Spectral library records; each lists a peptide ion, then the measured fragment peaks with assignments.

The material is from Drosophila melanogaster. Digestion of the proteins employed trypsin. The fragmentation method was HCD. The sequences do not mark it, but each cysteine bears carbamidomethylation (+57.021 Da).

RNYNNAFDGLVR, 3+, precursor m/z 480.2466
110.072 104
112.088 64 immonium R-NH3
120.082 999 immonium F
129.103 89
136.076 296 immonium Y
158.093 89 y1-NH3
175.120 327 y1
257.162 116 y2-NH3
263.104 54 FD internal
271.152 184 b2
274.188 103 y2
282.183 77
286.141 96 DGL internal
300.193 54
303.390 138
303.412 74
323.142 121 b5-NH3++
331.656 107 b5++
361.221 52
406.221 65 a3
434.217 191 b3
444.295 930 y4
447.233 131
448.256 95
495.307 57
548.260 461 b4
559.323 923 y5
618.358 132
634.308 148 a5
645.276 114 b5-NH3
659.387 73
662.304 914 b5
674.288 67
675.386 67
705.347 277 a6
706.394 881 y6
716.315 105 b6-NH3
722.433 106
733.341 397 b6
777.430 79 y7
Assignment confidence: 0.99